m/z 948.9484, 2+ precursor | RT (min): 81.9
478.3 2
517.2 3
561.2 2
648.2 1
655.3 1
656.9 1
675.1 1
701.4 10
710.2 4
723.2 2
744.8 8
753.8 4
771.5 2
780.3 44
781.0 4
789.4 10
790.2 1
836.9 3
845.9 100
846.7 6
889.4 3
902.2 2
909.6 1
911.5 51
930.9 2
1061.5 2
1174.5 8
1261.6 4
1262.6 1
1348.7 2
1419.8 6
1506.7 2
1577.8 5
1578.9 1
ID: [TMT6plex]-YFDSFGDLSSASAIMG (0.90)
Modifications: a TMT 6/10/11-plex tag on the N-terminus; Chemical formula: C82[13C]4H126N17[15N]O28S; Precursor mass error: +0.4 ppm; Explained intensity: 12%; Bond coverage: 8 of 15; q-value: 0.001; Neutral mass: 1895.882 Da; Cleavage: one end was not made by the enzyme
Interpreted peaks: 478.3 -> y5; 889.4 -> b5; 1061.5 -> b7; 1174.5 -> b8; 1261.6 -> b9; 1348.7 -> b10; 1419.8 -> b11; 1506.7 -> b12; 1577.8 -> b13; 1262.6 -> b9 iso1; 1578.9 -> b13 iso1

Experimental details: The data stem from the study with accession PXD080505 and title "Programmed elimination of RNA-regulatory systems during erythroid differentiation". Organisms in this study: Homo sapiens and Mus musculus. The sample: material: sorted blood reticulocytes; method: TMT multiplexed, SPS-MS3 with FAIMS; fraction: BPRP fraction 01. Cleaved with trypsin. MS2 fragmentation method: CID. Expect fragment mass errors of up to 0.5 m/z.